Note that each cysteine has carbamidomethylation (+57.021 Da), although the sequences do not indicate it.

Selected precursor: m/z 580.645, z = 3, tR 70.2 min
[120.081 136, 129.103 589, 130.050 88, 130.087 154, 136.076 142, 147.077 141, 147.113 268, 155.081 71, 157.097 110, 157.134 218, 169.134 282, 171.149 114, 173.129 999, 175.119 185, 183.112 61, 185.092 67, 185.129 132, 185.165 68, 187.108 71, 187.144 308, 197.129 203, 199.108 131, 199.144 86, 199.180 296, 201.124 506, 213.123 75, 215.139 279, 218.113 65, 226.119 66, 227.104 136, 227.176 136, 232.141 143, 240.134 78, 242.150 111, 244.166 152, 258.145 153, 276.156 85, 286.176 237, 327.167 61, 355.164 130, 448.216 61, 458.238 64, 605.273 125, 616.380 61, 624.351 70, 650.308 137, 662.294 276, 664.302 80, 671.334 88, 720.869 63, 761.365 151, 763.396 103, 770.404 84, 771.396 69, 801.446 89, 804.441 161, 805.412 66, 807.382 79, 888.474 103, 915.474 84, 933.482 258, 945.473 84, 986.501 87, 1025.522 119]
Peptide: TVVVSTQHSPDVTLEK [0.99]
Calculated mass: 1738.9101 Da
Share of listed intensity explained: 36%
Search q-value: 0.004
Protein match: Probable S-adenosylmethionine synthase 1 (sams-1, O17680)
Protein's organism: Caenorhabditis elegans
Observed mass: 1738.913 Da
Specificity: one end was not made by the enzyme
Ion assignments: y1 at 147.113 | y2 at 276.156 | y7 at 801.446 | y8 at 888.474 | y9 at 1025.522 | y12 2+ at 671.334 | y13 2+ at 720.869 | y14 2+ at 770.404 | b2 at 201.124 | y1-H2O at 129.103 | y1-NH3 at 130.087 | y2-H2O at 258.145 | y5-H2O 2+ at 286.176 | b2-H2O at 183.112 | a2 at 173.129

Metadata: Species in the dataset: Caenorhabditis elegans and Homo sapiens. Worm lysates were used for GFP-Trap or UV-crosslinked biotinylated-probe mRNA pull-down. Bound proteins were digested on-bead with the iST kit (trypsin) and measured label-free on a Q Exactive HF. The protease here was trypsin. These are HCD spectra acquired on Q Exactive HF.